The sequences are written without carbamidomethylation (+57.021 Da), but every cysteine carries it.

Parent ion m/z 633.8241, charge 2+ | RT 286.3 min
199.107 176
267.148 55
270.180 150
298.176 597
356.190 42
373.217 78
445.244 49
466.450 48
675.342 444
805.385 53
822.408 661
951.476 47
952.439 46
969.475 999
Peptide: [+27.9949]-VAVFFSNTPTR - 90%
Mods: formylation on the N-terminus
Calculated mass: 1265.6404 Da
Share of listed intensity explained: 94%
Backbone bonds with an ion: 5 of 10
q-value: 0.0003
Source protein: Collagen alpha-3(VI) chain (COL6A3, P12111)
Observed mass: 1265.634 Da
Ion assignments: 199.107 -> b2 | 270.180 -> a3 | 298.176 -> b3 | 356.190 -> y3-17 | 373.217 -> y3 | 445.244 -> b4 | 675.342 -> y6 | 805.385 -> y7-17 | 822.408 -> y7 | 969.475 -> y8

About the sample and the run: The biological source of the sample is Homo sapiens. Sample conditions: strain: adipose tissue-derived mesenchymal stem cells (passage 4); material: small extracellular vesicles from culture supernatant; treatment: none (control); medium: serum-free advanced DMEM with GlutaMAX; time: 48 h conditioning; extract: ultracentrifugation-enriched small extracellular vesicles, tryptic digest. Digestion enzyme: trypsin. The data come from Q Exactive HF.